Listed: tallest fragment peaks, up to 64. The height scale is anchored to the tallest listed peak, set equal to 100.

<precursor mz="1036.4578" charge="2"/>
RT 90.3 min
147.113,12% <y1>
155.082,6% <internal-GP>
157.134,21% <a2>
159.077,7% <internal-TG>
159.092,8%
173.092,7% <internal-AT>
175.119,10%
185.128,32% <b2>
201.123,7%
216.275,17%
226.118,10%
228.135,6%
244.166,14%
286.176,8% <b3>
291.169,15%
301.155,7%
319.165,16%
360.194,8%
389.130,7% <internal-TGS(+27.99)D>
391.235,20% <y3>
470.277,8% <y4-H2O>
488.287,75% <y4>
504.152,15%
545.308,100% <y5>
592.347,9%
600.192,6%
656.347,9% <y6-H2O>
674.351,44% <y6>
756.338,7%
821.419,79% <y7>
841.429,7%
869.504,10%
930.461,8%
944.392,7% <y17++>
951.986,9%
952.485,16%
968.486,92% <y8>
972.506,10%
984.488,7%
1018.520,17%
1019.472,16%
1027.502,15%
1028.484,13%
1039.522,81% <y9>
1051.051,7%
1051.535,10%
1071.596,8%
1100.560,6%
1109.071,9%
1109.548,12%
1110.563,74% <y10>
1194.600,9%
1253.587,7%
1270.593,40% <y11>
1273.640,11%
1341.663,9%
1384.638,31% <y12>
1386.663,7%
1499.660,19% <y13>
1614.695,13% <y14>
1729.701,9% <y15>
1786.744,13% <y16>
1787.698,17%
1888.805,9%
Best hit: LATGS(+27.99)DDNC(+57.02)AAFFEGPPFK
Probability: 0.90
Mods: formylation on S5 and carbamidomethylation on C9; Molecular formula: C92H130N22O31S; Precursor mass error: +0.8 ppm; Explained intensity: 67%; Bond coverage: 16 of 18; Protein match: WD repeat-containing protein 1 (Wdr1, O88342); Measured neutral mass: 2070.901 Da; Order taken from the database: L1-A2, P17-F18

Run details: The sample originates from Mus musculus. Digestion enzyme: trypsin. Which fragmentation method? HCD.